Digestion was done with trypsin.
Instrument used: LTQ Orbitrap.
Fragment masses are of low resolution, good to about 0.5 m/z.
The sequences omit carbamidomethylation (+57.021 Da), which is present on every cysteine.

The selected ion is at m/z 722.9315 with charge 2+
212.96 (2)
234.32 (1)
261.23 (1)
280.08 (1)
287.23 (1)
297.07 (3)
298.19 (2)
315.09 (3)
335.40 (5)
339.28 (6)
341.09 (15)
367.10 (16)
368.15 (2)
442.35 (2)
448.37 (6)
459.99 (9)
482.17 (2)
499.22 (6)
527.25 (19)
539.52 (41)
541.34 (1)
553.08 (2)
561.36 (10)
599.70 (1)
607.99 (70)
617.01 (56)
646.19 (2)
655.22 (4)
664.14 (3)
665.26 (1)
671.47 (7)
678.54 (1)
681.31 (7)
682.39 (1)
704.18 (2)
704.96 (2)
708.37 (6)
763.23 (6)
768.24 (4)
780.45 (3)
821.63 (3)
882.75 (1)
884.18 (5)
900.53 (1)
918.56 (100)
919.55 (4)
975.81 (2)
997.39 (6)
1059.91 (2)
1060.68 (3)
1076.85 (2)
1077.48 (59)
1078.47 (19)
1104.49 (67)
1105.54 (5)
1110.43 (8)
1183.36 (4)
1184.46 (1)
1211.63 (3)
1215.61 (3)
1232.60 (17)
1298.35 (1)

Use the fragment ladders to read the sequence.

Precursor at m/z 722.9315 and 2+, hence neutral mass 1443.848 Da.

Reading from the C-terminal end, the y series starts at water plus a proton (19.018):
y? 448.37: +429.35 = a gap of unknown composition
y? 561.36: +112.99 = L/I
y? 708.37: +147.01 = F
y? 821.63: +113.26 = L/I
y? 918.56: +96.93 = P
y? 1104.49: +185.93 = W
y? 1232.60: +128.11 = K/Q
Going from the last y ion to the whole peptide (MH+): 212.26 = possibly D + P, or L/I + V

b ladder as read from the N-terminus, with a proton (1.007) as the base:
b2 212.96: +211.95 = possibly D + P, or L/I + V
b3 341.09: +128.13 = K/Q
b4 527.25: +186.16 = W
b? 997.39: +470.14 = a gap of unknown composition
b? 1110.43: +113.04 = L/I
b? 1211.63: +101.20 = T
Remainder from the last b ion to MH+ minus water: 215.22 = possibly K/Q + S, or N + T

Putting the steps together: <211.95>(K/Q)WPLFLLT<215.22>. This is not a full sequence. Leu and Ile weigh the same, so both are written L.

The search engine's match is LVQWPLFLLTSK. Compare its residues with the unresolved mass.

The gap of 211.95 is LV, calculated 212.152.
The gap of 215.22 is SK, calculated 215.127.
The peptide's calculated mass is 1443.849 Da.

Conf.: 0.99
Ion assignments:
918.56 → y(8)
607.99 → y(10)-18(2+)
1104.49 → y(9)
617.01 → y(10)(2+)
527.25 → b(4)
1232.60 → y(10)
341.09 → b(3)
561.36 → y(5)
459.99 → y(8)(2+)
1110.43 → b(9)
499.22 → a(4)
448.37 → y(4)
708.37 → y(6)
997.39 → b(8)
1105.54 → y(9)+i
919.55 → y(8)+i
1211.63 → b(10)
1215.61 → y(10)-17
821.63 → y(7)
212.96 → b(2)